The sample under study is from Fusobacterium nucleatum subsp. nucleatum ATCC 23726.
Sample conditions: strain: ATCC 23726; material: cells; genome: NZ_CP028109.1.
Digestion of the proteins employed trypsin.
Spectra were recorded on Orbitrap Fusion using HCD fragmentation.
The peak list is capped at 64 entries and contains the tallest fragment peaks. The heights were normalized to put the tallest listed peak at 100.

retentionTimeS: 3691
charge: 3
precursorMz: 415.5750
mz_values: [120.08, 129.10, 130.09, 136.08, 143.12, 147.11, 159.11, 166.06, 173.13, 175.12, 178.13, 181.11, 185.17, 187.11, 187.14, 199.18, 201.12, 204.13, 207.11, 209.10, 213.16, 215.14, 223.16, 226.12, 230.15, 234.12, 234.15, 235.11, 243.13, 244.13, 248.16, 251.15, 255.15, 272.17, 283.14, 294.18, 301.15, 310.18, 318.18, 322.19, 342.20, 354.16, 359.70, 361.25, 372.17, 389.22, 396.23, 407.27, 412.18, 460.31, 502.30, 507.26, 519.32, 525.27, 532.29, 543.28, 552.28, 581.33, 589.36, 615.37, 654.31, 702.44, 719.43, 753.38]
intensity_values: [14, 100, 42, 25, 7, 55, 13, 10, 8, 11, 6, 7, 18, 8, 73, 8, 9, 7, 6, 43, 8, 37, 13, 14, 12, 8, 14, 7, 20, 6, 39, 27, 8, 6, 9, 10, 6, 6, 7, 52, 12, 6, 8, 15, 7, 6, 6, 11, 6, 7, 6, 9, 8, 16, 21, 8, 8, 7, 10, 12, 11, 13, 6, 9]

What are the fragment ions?
129.10 y1-H2O | 130.09 y1-NH3 | 147.11 y1 | 215.14 a2 | 230.15 y2-H2O | 243.13 b2 | 248.16 y2 | 301.15 int. GDK | 342.20 int. LEV | 361.25 y3 | 460.31 y4 | 525.27 b5-H2O | 543.28 b5 | 589.36 y5 | 702.44 y6

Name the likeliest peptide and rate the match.
IEGDKLEVLTK, probability 99%

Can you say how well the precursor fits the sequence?
Using the theoretical m/z of 415.5747, one obtains an error of +0.6 ppm.